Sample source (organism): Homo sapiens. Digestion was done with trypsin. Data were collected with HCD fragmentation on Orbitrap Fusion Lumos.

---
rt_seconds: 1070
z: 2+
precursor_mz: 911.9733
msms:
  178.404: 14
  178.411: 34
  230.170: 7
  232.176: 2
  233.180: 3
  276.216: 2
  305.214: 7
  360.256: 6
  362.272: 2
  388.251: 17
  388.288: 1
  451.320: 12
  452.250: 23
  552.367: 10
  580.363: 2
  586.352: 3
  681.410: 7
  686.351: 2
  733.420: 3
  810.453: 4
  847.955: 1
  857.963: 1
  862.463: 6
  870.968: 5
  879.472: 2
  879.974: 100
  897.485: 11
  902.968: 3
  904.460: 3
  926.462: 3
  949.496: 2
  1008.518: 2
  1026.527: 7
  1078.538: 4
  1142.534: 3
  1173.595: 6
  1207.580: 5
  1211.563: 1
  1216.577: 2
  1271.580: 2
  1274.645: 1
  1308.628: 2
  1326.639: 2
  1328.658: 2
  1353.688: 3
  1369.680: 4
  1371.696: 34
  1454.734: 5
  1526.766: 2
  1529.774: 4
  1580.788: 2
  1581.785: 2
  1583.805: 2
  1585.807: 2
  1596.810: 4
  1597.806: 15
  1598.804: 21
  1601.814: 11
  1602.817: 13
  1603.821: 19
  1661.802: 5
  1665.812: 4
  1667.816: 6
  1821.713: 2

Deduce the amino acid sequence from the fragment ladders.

The neutral mass of the precursor (m/z 911.9733, 2+) is 1821.932 Da.

The y series is read from the C-terminus and starts from water plus a proton (19.018):
y1 451.320: +432.302 = K(+304.21)
y2 552.367: +101.047 = T
y3 681.410: +129.043 = E
y4 810.453: +129.043 = E
y5 897.485: +87.032 = S
y6 1026.527: +129.042 = E
y7 1173.595: +147.068 = F
y8 1274.645: +101.050 = T
y9 1371.696: +97.051 = P
The gap from the last y ion to the whole peptide (MH+) is 451.24, which corresponds to M(+15.99) with the terminal +304.21

The b series goes from the N-terminus, and its starting value is a proton (1.007):
b1 452.250: +451.243 = M(+15.99) with the terminal +304.21
b 926.462: +474.212 = an unassigned stretch
b 1142.534: +216.072 = a gap that may be D + T, or E + S (this step gives no order)
b 1271.580: +129.046 = E
From the final b ion to the whole peptide (MH+ minus water): 533.35 = a gap that may be K(+304.21) + T (this step gives no order)

The spectrum matches [TMTpro]-M[Oxidation]PTFESEETK[TMTpro], whose calculated mass is 1821.932 Da.

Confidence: confident, 99%
Peak labels: [(451.320, "y1 +K[TMTpro]"), (552.367, "y2 +T"), (681.410, "y3 +E"), (810.453, "y4 +E"), (897.485, "y5 +S"), (1026.527, "y6 +E"), (1173.595, "y7 +F"), (1274.645, "y8 +T"), (1371.696, "y9 +P"), (686.351, "y9^2+"), (452.250, "b1 +[TMTpro]-M[Oxidation]"), (926.462, "b5"), (1142.534, "b7 +SE"), (1271.580, "b8 +E"), (879.472, "y5-18"), (1008.518, "y6-18"), (1353.688, "y9-18"), (586.352, "b3-64"), (733.420, "b4-64"), (862.463, "b5-64"), (949.496, "b6-64"), (1078.538, "b7-64"), (1207.580, "b8-64"), (1308.628, "b9-64"), (879.974, "prec-64^2+"), (902.968, "prec-18^2+"), (305.214, "tag ion")]